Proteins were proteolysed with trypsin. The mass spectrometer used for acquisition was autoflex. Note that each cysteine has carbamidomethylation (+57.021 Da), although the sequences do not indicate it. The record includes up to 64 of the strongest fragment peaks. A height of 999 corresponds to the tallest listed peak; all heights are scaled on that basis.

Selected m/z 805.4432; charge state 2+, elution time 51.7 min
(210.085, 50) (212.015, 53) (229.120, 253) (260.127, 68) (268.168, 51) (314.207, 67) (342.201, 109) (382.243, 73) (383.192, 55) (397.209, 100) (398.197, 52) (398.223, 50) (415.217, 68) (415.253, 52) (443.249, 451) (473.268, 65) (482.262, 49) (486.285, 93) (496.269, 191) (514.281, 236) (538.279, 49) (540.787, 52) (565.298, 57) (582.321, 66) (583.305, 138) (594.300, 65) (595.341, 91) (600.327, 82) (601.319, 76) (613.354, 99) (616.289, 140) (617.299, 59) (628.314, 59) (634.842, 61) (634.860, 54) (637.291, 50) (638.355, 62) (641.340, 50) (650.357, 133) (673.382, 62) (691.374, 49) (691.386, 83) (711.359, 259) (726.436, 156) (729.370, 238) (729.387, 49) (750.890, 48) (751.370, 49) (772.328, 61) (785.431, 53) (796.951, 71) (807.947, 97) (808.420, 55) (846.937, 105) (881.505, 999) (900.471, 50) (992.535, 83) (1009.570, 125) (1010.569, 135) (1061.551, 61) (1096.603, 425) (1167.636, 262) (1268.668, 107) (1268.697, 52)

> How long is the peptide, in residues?
15 residues long.

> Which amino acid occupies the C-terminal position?
Histidine (H)

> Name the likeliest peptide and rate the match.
{"VEITASQPTSTIILH": "very strong, 99%"}

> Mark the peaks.
b2+ (229.120), a3+ (314.207), b3+ (342.201), y3+ (382.243), internal-EITA (415.217), a4+ (415.253), b4+ (443.249), b5-H2O+ (496.269), b5+ (514.281), b6-H2O+ (583.305), b6+ (601.319), internal-PTSTII (613.354), y12++ (634.842), y13++ (691.386), b7-H2O+ (711.359), b7+ (729.370), b8-H2O+ (808.420), y8+ (881.505), y9-NH3+ (992.535), y9+ (1009.570), y9+ iso1 (1010.569), y10+ (1096.603), y11+ (1167.636), y12+ (1268.697)

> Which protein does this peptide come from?
Endoplasmic reticulum aminopeptidase 1 (ERAP1, Q9NZ08), residues 82 to 96.